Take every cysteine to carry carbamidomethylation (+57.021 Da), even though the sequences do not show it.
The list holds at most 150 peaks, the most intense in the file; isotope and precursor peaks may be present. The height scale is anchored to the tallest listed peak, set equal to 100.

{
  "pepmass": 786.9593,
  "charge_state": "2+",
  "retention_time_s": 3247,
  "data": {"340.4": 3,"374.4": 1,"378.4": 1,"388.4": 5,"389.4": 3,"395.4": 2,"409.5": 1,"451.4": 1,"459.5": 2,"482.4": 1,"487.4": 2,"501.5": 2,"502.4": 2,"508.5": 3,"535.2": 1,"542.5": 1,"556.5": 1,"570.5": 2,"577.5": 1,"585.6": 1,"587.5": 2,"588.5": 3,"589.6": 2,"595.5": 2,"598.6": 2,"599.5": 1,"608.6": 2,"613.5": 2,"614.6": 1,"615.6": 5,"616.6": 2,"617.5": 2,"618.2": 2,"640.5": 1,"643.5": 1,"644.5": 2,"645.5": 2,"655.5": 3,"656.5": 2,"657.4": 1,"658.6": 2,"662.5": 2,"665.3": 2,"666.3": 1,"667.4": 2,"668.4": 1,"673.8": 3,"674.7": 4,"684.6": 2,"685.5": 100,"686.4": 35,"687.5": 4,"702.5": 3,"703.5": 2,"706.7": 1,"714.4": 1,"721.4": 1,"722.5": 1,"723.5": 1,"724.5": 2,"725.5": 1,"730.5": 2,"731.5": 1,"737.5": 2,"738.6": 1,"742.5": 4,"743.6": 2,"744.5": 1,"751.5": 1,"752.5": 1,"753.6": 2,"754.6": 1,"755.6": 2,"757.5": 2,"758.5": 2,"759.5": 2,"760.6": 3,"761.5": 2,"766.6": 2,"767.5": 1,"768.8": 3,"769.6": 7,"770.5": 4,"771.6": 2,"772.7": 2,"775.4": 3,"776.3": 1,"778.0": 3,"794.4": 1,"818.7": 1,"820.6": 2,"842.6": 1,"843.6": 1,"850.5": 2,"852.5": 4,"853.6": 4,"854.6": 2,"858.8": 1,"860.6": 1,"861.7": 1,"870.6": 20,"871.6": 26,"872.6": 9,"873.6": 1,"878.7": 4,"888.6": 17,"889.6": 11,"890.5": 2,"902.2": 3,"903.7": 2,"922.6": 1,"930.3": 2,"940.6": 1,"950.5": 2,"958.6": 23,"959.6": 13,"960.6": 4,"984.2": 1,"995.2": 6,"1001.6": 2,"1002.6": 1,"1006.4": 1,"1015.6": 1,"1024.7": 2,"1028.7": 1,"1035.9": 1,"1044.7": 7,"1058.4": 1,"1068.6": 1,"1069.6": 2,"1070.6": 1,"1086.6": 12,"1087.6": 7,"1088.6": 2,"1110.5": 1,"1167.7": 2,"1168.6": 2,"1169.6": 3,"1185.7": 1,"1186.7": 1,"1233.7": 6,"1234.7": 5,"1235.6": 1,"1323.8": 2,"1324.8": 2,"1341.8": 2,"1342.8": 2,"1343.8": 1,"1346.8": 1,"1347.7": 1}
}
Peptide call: LLLFQSSVPSLGVGR, probability 0.99
Modifications: none | Precursor error: +0.3 ppm | Bond coverage: 8 of 14 | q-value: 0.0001
Matched peaks:
- y7, 685.5
- y7 iso1, 686.4
- y9, 871.6
- y10, 958.6
- b8-H2O, 870.6
- b8, 888.6
- y10 iso1, 959.6
- y11, 1086.6
- b8 iso1, 889.6
- y9 iso1, 872.6
- y11 iso1, 1087.6
- y12, 1233.7
- y4, 388.4
- b5, 615.6
- y12 iso1, 1234.7
- y6, 588.5
- b6, 702.5
- b3, 340.4
- y11-NH3, 1069.6
- y5, 501.5
- b11-H2O, 1167.7
- y8-H2O, 766.6
- b13-NH3, 1324.8
- b4, 487.4
- b5 iso1, 616.6
- a4, 459.5
- b6-H2O, 684.6
- b11-H2O iso1, 1168.6
- b6 iso1, 703.5
- y6 iso1, 589.6
- y8-H2O iso1, 767.5
- y11-NH3 iso1, 1070.6

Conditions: Sample from Chlamydomonas reinhardtii. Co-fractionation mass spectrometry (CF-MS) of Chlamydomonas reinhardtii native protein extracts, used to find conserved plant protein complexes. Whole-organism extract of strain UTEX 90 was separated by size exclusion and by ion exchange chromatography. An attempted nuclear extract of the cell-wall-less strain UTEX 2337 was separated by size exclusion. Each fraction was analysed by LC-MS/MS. Proteins were proteolysed with trypsin. Fragmentation: CID. MS2 resolution: low (0.5 m/z tolerance).